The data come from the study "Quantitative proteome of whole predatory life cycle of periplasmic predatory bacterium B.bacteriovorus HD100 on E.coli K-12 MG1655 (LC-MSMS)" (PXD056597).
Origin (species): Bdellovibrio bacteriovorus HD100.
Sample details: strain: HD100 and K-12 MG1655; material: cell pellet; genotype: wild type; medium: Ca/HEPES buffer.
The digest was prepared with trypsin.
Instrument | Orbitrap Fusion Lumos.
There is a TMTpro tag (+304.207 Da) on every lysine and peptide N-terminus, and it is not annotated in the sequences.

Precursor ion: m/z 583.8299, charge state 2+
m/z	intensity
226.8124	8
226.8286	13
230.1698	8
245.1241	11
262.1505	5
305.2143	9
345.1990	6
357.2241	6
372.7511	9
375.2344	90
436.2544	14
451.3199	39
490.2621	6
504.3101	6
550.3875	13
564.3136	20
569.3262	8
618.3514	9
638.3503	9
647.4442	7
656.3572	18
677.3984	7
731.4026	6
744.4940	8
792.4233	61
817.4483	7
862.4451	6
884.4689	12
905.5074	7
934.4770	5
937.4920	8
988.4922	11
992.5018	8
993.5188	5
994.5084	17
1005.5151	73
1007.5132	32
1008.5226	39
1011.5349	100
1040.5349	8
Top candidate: MQLDISR 99%
PTMs: only the fixed ones
Bond coverage: 5 of 6
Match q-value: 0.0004
Protein: histidine kinase (Bd1335, Q6MNC4)
Residues: 308-314
Measured neutral mass: 1165.645 Da
Order not fixed by the main ion series: S6-R7
Fragment assignments: 245.1241 y2-NH3; 262.1505 y2; 305.2143 whole tag; 357.2241 y3-H2O; 375.2344 y3; 436.2544 b1; 490.2621 y4; 564.3136 b2; 677.3984 b3; 731.4026 y6; 792.4233 b4; 905.5074 b5